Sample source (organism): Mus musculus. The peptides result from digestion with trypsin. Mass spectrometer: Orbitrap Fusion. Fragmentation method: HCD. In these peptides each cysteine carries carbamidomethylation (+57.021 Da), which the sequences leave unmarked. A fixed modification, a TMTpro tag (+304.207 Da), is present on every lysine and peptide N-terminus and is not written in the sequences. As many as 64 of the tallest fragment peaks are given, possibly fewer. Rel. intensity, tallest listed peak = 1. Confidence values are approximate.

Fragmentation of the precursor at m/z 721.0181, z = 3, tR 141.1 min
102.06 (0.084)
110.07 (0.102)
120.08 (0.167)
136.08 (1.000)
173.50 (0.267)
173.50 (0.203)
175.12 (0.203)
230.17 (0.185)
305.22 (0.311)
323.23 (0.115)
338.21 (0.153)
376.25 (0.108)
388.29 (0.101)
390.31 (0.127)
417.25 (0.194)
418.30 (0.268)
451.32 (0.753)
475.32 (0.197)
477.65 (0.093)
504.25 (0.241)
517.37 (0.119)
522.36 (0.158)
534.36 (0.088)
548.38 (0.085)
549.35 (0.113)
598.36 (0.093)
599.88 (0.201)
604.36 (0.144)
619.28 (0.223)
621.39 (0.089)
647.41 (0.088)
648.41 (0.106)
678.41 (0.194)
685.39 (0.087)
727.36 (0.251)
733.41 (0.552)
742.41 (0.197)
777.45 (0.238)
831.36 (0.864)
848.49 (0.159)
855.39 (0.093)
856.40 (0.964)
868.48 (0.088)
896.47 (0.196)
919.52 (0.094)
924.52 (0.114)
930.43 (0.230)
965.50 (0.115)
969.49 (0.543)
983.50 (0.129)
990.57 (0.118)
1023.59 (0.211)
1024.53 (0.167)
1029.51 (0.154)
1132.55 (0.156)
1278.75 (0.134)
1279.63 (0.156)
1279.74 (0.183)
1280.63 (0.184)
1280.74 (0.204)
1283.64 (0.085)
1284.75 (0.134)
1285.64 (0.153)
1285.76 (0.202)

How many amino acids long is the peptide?
A total of 16 residues.

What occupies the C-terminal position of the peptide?
Arginine, R.

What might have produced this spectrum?
GYSDEIYVVPDDSQNR, probability 0.99

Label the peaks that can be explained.
136.08 (immonium Y), 856.40 (b_5), 831.36 (y_7), 969.49 (b_6), 305.22 (whole tag), 727.36 (b_4), 504.25 (y_4), 930.43 (y_8), 619.28 (y_5), 175.12 (y_1), 1132.55 (b_7), 1029.51 (y_9), 102.06 (immonium E)
Likely also present: IVMEAAAK (2+, m/z 720.94): 451.32 (y_1), 517.37 (b_2), 522.36 (y_2), 648.41 (b_3), 777.45 (b_4), 848.49 (b_5), 919.52 (b_6), 924.52 (y_6), 990.57 (b_7), 1023.59 (y_7)